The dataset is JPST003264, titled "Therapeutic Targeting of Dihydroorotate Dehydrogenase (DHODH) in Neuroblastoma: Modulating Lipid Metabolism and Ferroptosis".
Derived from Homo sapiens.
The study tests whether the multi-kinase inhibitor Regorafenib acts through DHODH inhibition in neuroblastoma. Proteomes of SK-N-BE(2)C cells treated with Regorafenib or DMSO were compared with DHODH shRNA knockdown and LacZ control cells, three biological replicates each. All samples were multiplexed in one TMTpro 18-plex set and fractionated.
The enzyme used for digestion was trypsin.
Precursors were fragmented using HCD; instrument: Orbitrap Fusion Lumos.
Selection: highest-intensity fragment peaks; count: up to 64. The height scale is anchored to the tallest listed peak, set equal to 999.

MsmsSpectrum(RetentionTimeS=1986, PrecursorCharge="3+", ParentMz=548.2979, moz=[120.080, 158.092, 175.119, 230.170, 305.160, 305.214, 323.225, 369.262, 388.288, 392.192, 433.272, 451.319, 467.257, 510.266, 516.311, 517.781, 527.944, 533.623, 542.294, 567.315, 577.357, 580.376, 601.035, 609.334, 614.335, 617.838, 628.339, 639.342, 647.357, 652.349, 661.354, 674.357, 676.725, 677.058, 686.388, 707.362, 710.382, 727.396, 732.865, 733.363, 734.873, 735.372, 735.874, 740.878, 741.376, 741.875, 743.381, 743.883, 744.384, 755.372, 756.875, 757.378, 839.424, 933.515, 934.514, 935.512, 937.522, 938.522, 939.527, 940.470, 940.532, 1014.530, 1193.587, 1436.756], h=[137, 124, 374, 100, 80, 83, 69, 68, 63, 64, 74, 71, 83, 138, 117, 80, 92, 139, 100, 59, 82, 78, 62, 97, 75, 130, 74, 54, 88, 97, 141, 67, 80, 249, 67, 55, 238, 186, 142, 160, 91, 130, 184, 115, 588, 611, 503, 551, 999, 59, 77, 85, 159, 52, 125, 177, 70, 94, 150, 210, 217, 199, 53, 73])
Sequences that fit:
1) [TMTpro]-GANRTETVTSFR, 99%
Elemental formula: C63[13C]7H116N20[15N]2O23
Monoisotopic mass: 1641.8759 Da
Precursor mass error: -2.5 ppm
Explained intensity: 26%
Cleavages seen: 9 of 11
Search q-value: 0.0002
Taxon: Homo sapiens
Neutral mass: 1641.872 Da
Residues whose order the peaks leave open: G1-A2, N3-R4
Interpreted peaks: 120.080 immonium F | 158.092 y(1)-NH3 | 175.119 y(1) | 305.160 y(2)-NH3 | 305.214 tag ion | 392.192 y(3)-NH3 | 433.272 b(2) | 467.257 b(6)++ | 510.266 y(4) | 517.781 b(7)++ | 542.294 p-H2O+++ | 567.315 b(8)++ | 609.334 y(5) | 617.838 b(9)++ | 652.349 b(10)-H2O++ | 661.354 b(10)++ | 686.388 b(4)-NH3 | 710.382 y(6) | 839.424 y(7) | 940.470 y(8) | 1193.587 y(10)-NH3